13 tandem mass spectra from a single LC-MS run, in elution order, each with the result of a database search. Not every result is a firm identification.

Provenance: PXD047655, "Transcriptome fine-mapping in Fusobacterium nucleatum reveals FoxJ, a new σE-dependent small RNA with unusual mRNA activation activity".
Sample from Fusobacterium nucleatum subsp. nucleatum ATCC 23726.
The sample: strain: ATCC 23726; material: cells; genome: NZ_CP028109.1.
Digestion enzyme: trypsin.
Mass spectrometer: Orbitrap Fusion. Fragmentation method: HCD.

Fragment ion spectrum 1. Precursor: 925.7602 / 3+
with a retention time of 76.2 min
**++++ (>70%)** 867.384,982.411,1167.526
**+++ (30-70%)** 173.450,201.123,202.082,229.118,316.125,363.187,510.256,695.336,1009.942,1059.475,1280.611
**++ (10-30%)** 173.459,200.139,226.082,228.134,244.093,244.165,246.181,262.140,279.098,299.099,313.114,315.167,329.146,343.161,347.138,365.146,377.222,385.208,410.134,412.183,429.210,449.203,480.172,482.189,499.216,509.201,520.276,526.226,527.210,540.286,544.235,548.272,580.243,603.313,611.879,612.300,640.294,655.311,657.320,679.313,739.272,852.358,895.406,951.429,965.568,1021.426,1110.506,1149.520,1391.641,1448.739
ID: VENSNIVGGDYSMQIGKN(+0.98)GDGQFTDK at M+1
Chance of being right: 90%
Source protein: OmpA family protein (HMPREF0397_0908, D5RCH3)
Assigned peaks:
| m/z | ion |
|---|---|
| 200.139 | internal NI-28 |
| 201.123 | a2 |
| 202.082 | internal NS |
| 226.082 | internal EN-18 |
| 228.134 | internal NI |
| 229.118 | b2 |
| 244.093 | internal EN |
| 262.140 | y2 |
| 279.098 | internal DY |
| 315.167 | a3 |
| 316.125 | internal NSN |
| 329.146 | internal VGGD |
| 343.161 | b3 |
| 347.138 | internal SMQ |
| 363.187 | y3 |
| 412.183 | b4-18 |
| 429.210 | internal NSNI |
| 510.256 | y4 |
| 526.226 | b5-18 |
| 527.210 | b5-17 |
| 544.235 | b5 |
| 640.294 | b6-17 |
| 657.320 | b6 |
| 695.336 | y6 |
| 867.384 | y8 |
| 895.406 | y16^2 |
| 982.411 | y9 |
| 1009.942 | y19^2 |
| 1059.475 | y20^2 |
| 1110.506 | y10 |
| 1149.520 | y11-18 |
| 1167.526 | y11 |
| 1280.611 | y12 |
| 1391.641 | y13-17 |

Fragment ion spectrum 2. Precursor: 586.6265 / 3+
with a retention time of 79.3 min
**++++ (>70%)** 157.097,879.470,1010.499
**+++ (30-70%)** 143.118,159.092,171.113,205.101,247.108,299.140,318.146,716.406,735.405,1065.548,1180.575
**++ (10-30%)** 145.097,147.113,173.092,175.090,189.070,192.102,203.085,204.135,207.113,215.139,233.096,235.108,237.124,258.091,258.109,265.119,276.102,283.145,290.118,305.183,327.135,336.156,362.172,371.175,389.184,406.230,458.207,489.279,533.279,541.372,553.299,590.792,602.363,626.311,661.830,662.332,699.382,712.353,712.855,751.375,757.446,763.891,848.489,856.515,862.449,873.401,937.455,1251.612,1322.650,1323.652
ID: VAYTAADWYNLRGEK at M+1
Chance of being right: 99%
Source protein: Autotransporter beta-domain protein (HMPREF0397_0697, D5RBW2)
Assigned peaks:
| m/z | ion |
|---|---|
| 143.118 | a2 |
| 147.113 | y1 |
| 159.092 | imm(W) |
| 171.113 | b2 |
| 258.109 | internal AAD |
| 318.146 | internal AYT-18 |
| 336.156 | internal AYT |
| 489.279 | y4 |
| 533.279 | y8^2 |
| 590.792 | y9^2 |
| 602.363 | y5 |
| 626.311 | y10^2 |
| 661.830 | y11^2 |
| 662.332 | y11^2 M+1 |
| 699.382 | y6-17 |
| 712.353 | y12^2 |
| 712.855 | b12^2 |
| 716.406 | y6 |
| 862.449 | y7-17 |
| 879.470 | y7 |
| 1065.548 | y8 |
| 1180.575 | y9 |
| 1251.612 | y10 |
| 1322.650 | y11 |
| 1323.652 | y11 M+1 |

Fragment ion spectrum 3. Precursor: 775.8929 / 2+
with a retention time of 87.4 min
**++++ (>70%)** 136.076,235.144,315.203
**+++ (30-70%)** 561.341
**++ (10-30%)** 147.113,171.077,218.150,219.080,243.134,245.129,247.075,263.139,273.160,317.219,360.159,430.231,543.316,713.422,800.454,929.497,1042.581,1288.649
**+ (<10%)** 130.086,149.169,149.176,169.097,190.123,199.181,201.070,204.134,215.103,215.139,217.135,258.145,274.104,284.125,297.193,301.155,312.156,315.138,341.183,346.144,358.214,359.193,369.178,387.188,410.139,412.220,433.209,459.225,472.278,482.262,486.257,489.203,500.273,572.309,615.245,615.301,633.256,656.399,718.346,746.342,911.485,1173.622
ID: YVN(+0.98)MIESGIIDPAK
Chance of being right: 99%
Source protein: Chaperonin GroEL (groEL, Q8R5X7)
Assigned peaks:
| m/z | ion |
|---|---|
| 130.086 | y1-17 |
| 136.076 | imm(Y) |
| 147.113 | y1 |
| 169.097 | internal PA |
| 215.103 | internal VN(+0.98) |
| 215.139 | internal IE-28 |
| 218.150 | y2 |
| 219.080 | internal N(+0.98)M-28 |
| 235.144 | a2 |
| 243.134 | internal IE |
| 245.129 | b2-18 |
| 247.075 | internal N(+0.98)M |
| 258.145 | internal SGI |
| 263.139 | b2 |
| 274.104 | internal ESG |
| 284.125 | internal DPA |
| 297.193 | y3-18 |
| 315.203 | y3 |
| 346.144 | internal VN(+0.98)M |
| 360.159 | b3-18 |
| 387.188 | internal IESG |
| 412.220 | y4-18 |
| 430.231 | y4 |
| 459.225 | internal VN(+0.98)MI |
| 489.203 | internal N(+0.98)MIE |
| 543.316 | y5 |
| 656.399 | y6 |
| 713.422 | y7 |
| 800.454 | y8 |
| 911.485 | y9-18 |
| 929.497 | y9 |
| 1042.581 | y10 |
| 1173.622 | y11 |
| 1288.649 | y12 |

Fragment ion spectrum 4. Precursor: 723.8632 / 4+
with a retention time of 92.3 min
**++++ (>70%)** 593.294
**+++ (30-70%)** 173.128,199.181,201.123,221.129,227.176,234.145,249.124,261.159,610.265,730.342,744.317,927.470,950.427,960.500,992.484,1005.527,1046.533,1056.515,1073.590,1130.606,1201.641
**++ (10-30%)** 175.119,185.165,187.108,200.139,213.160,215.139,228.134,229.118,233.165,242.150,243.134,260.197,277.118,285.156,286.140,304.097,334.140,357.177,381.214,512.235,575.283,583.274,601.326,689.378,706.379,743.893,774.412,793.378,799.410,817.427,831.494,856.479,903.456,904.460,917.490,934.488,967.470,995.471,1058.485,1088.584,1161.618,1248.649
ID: AKEN(+0.98)GENISNVTFADVAGIDEAKQELK at M+1
Chance of being right: 65%
Alternative assignments: AKENGEN(+0.98)ISNVTFADVAGIDEAKQELK at M+1 (confidence 25%)
Source protein: ATP-dependent zinc metalloprotease FtsH (hflB, D5RDE4)
Assigned peaks for the leading candidate:
| m/z | ion |
|---|---|
| 200.139 | b2 |
| 228.134 | internal VAG |
| 242.150 | internal AGI |
| 260.197 | y2 |
| 286.140 | internal ADV |
| 334.140 | internal FAD |
| 357.177 | internal ENI |
| 601.326 | y11^2 |
| 730.342 | b14-17^2 |
| 743.893 | y14^2 |
| 744.317 | b7 |
| 817.427 | y15^2 |
| 917.490 | y17^2 |
| 960.500 | y8 |
| 1058.485 | b10 |
| 1073.590 | y9 |
| 1130.606 | y10 |
| 1201.641 | y11 |

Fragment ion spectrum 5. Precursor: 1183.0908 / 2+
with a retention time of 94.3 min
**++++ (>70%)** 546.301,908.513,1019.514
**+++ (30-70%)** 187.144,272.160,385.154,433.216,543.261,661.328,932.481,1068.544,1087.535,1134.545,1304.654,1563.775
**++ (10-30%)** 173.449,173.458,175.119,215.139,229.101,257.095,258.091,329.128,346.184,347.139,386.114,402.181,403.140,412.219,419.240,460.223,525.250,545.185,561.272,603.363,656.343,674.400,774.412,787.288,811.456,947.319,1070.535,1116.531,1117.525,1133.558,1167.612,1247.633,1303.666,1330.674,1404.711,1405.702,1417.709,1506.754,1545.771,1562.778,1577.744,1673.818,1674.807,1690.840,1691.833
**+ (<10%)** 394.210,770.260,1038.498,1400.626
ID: TIGMSALQGTTGLN(+0.98)SGTIDLSGNR
Chance of being right: 98%
Source protein: Autotransporter beta-domain protein (HMPREF0397_1283, D5RDJ8)
Assigned peaks:
| m/z | ion |
|---|---|
| 175.119 | y1 |
| 187.144 | a2 |
| 215.139 | b2 |
| 272.160 | b3 |
| 346.184 | y3 |
| 347.139 | internal GMSA |
| 433.216 | y4 |
| 543.261 | b6-18 |
| 546.301 | y5 |
| 561.272 | b6 |
| 656.343 | b7-18 |
| 661.328 | y6 |
| 774.412 | y7 |
| 932.481 | y9 |
| 1019.514 | y10 |
| 1038.498 | y21-18^2 |
| 1116.531 | y11-18 |
| 1117.525 | y11-17 |
| 1134.545 | y11 |
| 1247.633 | y12 |
| 1304.654 | y13 |
| 1405.702 | y14 |
| 1506.754 | y15 |
| 1545.771 | y16-18 |
| 1563.775 | y16 |
| 1673.818 | y17-18 |
| 1674.807 | y17-17 |
| 1691.833 | y17 |

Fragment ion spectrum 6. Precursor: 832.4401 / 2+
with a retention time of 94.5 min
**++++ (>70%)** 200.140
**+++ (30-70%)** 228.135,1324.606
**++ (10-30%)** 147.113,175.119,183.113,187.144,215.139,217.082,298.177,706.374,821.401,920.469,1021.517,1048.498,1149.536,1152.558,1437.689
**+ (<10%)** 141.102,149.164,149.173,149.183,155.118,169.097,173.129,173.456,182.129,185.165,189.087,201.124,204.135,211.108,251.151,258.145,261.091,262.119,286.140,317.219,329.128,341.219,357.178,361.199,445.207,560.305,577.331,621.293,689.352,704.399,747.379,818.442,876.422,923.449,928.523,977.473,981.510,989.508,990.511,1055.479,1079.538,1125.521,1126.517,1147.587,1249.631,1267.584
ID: TLTVGLGVAYENELGK
Chance of being right: 90%
Source protein: Autotransporter beta-domain protein (HMPREF0397_0697, D5RBW2)
Assigned peaks:
| m/z | ion |
|---|---|
| 147.113 | y1 |
| 187.144 | a2 |
| 204.135 | y2 |
| 215.139 | b2 |
| 298.177 | b3-18 |
| 317.219 | y3 |
| 560.305 | y5 |
| 689.352 | y6 |
| 923.449 | y8 |
| 1079.538 | y10 |

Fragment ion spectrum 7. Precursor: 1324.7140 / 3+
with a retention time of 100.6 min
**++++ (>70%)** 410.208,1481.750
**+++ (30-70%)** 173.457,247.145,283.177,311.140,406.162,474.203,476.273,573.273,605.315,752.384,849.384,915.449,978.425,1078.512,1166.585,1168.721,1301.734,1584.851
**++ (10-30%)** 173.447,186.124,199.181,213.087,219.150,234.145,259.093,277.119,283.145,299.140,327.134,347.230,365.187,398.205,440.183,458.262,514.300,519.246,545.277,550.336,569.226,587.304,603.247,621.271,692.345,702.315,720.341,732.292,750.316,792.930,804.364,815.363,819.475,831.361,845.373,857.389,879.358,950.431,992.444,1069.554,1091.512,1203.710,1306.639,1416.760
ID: LIGTPGKPVAPATPSVNVFDTPDIPAN(+0.98)GQSFAQRPIIGK
Chance of being right: 60%
Assigned peaks:
| m/z | ion |
|---|---|
| 186.124 | y2-18 |
| 199.181 | a2 |
| 792.930 | y15^2 |
| 1203.710 | b13 |
| 1301.734 | y12 |
| 1416.760 | y13 |
| 1584.851 | y15 |

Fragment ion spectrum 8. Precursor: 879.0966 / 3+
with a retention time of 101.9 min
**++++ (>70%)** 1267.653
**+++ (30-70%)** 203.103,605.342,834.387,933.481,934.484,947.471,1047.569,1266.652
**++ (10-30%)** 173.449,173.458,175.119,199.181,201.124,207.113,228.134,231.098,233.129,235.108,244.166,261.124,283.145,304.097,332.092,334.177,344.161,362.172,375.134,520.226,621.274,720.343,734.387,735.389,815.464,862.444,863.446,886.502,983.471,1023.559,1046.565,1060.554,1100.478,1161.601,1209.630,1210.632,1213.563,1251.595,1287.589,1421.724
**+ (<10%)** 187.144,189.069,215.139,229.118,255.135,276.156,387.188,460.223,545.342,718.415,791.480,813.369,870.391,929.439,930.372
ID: TEGNYNNHIGLPYTLLNVTDEEK at M+1
Chance of being right: 99%
Source protein: UDP-N-acetylmuramoyl-tripeptide--D-alanyl-D-alanine ligase (murF, D5RBB5)
Assigned peaks:
| m/z | ion |
|---|---|
| 203.103 | y3^2 |
| 231.098 | b2 |
| 276.156 | y2 |
| 344.161 | internal PYT-18 |
| 362.172 | internal PYT |
| 387.188 | y3-18 |
| 520.226 | y4 |
| 621.274 | y5 |
| 720.343 | y6 |
| 834.387 | y7 |
| 930.372 | b8 |
| 947.471 | y8 |
| 1060.554 | y9 |
| 1100.478 | b10 |
| 1161.601 | y10 |
| 1213.563 | b11 |
| 1421.724 | y12 |

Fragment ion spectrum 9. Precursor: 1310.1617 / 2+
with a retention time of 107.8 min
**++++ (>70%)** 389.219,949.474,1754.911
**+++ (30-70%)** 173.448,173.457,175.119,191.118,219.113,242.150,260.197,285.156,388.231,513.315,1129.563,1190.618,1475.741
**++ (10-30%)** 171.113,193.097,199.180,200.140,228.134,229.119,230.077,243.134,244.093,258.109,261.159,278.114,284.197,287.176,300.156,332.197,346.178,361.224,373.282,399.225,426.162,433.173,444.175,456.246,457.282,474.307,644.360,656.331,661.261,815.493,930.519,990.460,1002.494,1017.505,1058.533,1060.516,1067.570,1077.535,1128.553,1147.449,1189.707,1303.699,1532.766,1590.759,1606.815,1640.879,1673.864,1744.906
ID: AFIGINGINEN(+0.98)GYSTHDIEEALIK
Chance of being right: 70%
Alternative assignments: AFIGINGINENGYSTHDIEEALIK at M+1 (confidence 15%)
Deamidation and a 13C precursor both add about 1 Da.
Source protein: Transcriptional regulator, DeoR family (lacR, D5RB96)
Assigned peaks for the leading candidate:
| m/z | ion |
|---|---|
| 191.118 | a2 |
| 219.113 | b2 |
| 260.197 | y2 |
| 284.197 | internal IGI |
| 285.156 | internal GIN |
| 332.197 | b3 |
| 361.224 | a4 |
| 373.282 | y3 |
| 389.219 | b4 |
| 815.493 | y7 |
| 930.519 | y8 |
| 1067.570 | y9 |
| 1475.741 | y13 |
| 1590.759 | y14 |

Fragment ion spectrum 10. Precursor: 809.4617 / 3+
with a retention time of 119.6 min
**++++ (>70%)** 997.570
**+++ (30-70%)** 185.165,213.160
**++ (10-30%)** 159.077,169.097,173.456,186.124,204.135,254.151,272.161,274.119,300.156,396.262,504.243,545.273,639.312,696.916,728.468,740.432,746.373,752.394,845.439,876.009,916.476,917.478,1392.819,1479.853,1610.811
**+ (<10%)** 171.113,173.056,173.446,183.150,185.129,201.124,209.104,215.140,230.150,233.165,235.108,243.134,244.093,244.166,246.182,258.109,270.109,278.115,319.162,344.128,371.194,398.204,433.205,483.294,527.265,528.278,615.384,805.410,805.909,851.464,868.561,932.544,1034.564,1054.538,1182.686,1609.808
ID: SAIGSFLGTLSPLK(+57.02)PGDLGAQIVK
Chance of being right: 75%
Assigned peaks:
| m/z | ion |
|---|---|
| 159.077 | b2 |
| 244.166 | y4^2 |
| 246.182 | y2 |
| 254.151 | b3-18 |
| 270.109 | internal PGD |
| 272.161 | b3 |
| 396.262 | internal PLK(+57.02) |
| 398.204 | b5-18 |
| 483.294 | internal SPLK(+57.02) |
| 545.273 | b6-18 |
| 615.384 | y6 |
| 696.916 | y13^2 |
| 728.468 | y7 |
| 740.432 | y14^2 |
| 876.009 | y17^2 |
| 932.544 | y18^2 |
| 997.570 | y10 |
| 1182.686 | y11 |
| 1392.819 | y13 |
| 1479.853 | y14 |

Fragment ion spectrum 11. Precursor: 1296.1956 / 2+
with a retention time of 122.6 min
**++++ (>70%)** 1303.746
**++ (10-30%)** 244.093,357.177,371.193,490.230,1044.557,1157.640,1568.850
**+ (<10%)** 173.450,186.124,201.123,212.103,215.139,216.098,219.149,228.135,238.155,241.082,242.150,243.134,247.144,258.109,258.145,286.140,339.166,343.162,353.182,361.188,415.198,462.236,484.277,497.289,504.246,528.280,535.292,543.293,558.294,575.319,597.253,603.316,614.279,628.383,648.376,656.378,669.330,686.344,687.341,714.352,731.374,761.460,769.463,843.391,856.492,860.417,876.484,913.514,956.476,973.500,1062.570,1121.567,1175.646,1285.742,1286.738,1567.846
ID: SVQEEIISTFGNKILDKNGNIDR at M+1
Chance of being right: 55%
Alternative assignments: LNKANNTLEGYSEEGKLIGVNSLK (confidence 15%)
Different peptides fit this precursor.
Assigned peaks for the leading candidate:
| m/z | ion |
|---|---|
| 686.344 | b6 |
| 1044.557 | y9 |
| 1157.640 | y10 |
| 1285.742 | y11 |
| 1286.738 | y11 M+1 |

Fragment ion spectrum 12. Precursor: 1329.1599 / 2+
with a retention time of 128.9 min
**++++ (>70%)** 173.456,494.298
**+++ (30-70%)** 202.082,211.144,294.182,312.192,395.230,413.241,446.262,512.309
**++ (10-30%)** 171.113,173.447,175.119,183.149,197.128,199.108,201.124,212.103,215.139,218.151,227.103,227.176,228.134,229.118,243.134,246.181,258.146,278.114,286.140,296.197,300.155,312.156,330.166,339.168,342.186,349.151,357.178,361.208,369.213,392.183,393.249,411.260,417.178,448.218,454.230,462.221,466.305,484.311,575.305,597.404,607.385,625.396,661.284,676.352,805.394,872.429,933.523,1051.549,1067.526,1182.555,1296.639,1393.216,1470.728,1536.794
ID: TPITVISAQ(+0.98)SEYALDYVETIDEAK
Chance of being right: 60%
Alternative assignments: TPITVISAQSEYALDYVETIDEAK at M+1 (confidence 30%)
Deamidation and a 13C precursor both add about 1 Da.
Source protein: histidine kinase (HMPREF0397_0230, D5RAJ5)
Assigned peaks for the leading candidate:
| m/z | ion |
|---|---|
| 171.113 | a2 |
| 199.108 | b2 |
| 201.124 | y2-17 |
| 218.151 | y2 |
| 294.182 | b3-18 |
| 300.155 | internal ALD |
| 312.192 | b3 |
| 330.166 | y3-17 |
| 392.183 | internal LDY |
| 395.230 | b4-18 |
| 411.260 | internal PITV |
| 413.241 | b4 |
| 462.221 | y4 |
| 484.311 | a5 |
| 494.298 | b5-18 |
| 512.309 | b5 |
| 575.305 | y5 |
| 607.385 | b6-18 |
| 625.396 | b6 |
| 676.352 | y6 |
| 805.394 | y7 |
| 1067.526 | y9 |
| 1182.555 | y10 |

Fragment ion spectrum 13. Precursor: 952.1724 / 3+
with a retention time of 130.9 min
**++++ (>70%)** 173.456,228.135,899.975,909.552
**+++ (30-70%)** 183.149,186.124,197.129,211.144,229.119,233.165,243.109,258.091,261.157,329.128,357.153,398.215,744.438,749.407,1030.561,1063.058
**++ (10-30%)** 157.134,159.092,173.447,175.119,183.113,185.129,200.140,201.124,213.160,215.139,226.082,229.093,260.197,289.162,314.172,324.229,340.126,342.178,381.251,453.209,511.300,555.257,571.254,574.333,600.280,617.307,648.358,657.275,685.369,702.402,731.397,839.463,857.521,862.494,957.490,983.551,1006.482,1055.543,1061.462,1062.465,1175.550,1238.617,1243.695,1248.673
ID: LFQNNIPILGLC(+57.02)YGM(+15.99)QLITHLHGGK at M+1
Chance of being right: 90%
Source protein: GMP synthase [glutamine-hydrolyzing] (guaA, Q8RDR4)
Assigned peaks:
| m/z | ion |
|---|---|
| 186.124 | y2-18 |
| 233.165 | a2 |
| 261.157 | b2 |
| 398.215 | y4 |
| 511.300 | y5 |
| 600.280 | b5-17 |
| 617.307 | b5 |
| 648.358 | y6 |
| 731.397 | y7-18 |
| 749.407 | y7 |
| 862.494 | y8 |
| 957.490 | y17^2 |
| 1243.695 | y12-64 |